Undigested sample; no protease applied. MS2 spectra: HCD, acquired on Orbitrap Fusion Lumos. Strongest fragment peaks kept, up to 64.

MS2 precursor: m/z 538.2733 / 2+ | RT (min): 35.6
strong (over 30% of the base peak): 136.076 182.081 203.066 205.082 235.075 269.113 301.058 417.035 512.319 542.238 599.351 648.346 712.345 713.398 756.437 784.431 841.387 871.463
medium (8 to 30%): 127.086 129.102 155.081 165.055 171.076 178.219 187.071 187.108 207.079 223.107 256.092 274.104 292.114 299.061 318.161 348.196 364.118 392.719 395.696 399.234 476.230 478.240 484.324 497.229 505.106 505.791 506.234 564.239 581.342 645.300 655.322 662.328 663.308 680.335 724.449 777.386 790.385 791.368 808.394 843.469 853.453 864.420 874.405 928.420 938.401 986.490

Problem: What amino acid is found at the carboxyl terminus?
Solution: A, alanine.

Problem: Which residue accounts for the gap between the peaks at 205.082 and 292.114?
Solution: A difference of 87.032 is observed; it matches serine (S), residue mass 87.032.

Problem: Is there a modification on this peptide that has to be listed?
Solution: No modifications to list.

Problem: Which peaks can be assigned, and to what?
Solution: {"y2 +DA": 205.082, "y3 +S": 292.114, "b3 +REL": 399.234, "b4 +I": 512.319, "b5 +S": 599.351, "b6 +N": 713.398, "b7 +A": 784.431, "b7++": 392.719, "b8 +S": 871.463, "b9 +D": 986.490, "y2-H2O": 187.071, "y3-H2O": 274.104, "b5-H2O": 581.342, "b6-H2O++": 348.196, "b8-H2O": 853.453, "a4": 484.324, "a7": 756.437, "a8": 843.469}

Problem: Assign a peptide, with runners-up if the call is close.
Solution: RELISNASDA
Assignment confidence: 99%
Runners-up: none close

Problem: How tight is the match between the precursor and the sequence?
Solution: Since the calculated m/z is 538.2726, the error works out to +1.4 ppm.

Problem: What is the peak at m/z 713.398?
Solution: The signal at m/z 713.398 is annotated b6: the first 6 residues (RELISN), charge 1+.

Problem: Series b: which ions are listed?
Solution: b3, b4, b5, b6, b7, b8 and b9.

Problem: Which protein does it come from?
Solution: Endoplasmin (HSP90B1, P14625), residues 102 to 111 (shared; other genes: 2).